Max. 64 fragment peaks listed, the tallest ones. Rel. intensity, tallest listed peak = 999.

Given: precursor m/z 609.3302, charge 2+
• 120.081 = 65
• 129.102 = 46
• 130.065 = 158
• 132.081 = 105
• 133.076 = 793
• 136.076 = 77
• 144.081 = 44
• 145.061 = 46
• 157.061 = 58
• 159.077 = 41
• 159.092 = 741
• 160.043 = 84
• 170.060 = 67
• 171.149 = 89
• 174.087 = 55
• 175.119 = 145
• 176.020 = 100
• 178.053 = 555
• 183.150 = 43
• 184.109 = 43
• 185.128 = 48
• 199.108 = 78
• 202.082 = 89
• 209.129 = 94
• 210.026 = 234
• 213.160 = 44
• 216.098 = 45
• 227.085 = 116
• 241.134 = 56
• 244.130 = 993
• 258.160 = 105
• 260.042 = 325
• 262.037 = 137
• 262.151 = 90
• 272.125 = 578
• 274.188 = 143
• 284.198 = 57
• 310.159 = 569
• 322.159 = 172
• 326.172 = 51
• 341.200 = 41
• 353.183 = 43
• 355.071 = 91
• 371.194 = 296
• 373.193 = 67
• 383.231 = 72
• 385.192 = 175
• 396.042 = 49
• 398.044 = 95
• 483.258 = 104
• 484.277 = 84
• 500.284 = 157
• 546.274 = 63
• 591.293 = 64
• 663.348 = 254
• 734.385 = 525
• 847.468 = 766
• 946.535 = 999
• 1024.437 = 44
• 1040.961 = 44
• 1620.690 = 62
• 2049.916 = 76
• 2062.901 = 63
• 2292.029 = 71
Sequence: [Carbamidomethyl]-DVVLAYPEVR, 50%; D[Carbamidomethyl]VVLAYPEVR, 15%
The peaks do not settle the modification site.
Precursor neutral mass: 1216.646 Da
Explained peaks (top candidate): 136.076 [imm(Y)], 145.061 [a1], 175.119 [y1], 185.128 [internal LA], 213.160 [internal VL], 244.130 [a2], 272.125 [b2], 274.188 [y2], 284.198 [internal VLA], 326.172 [internal PEV], 353.183 [b3-H2O], 371.194 [b3], 483.258 [y4-NH3], 484.277 [b4], 500.284 [y4], 663.348 [y5], 734.385 [y6], 847.468 [y7], 946.535 [y8]

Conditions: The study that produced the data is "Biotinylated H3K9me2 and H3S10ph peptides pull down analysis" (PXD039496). The sample analysed here came from Mus musculus. Experimental condition: strain: EGFP-SSC cell line; material: spermatogonial stem cell lysate; time: 48 h differentiation co-culture; extract: biotin-streptavidin peptide pull-down, on-bead digest. Proteolytic enzyme: trypsin. Source instrument: Orbitrap Fusion Lumos. Fragments with a clear isotope pattern were recalculated as singly charged ions.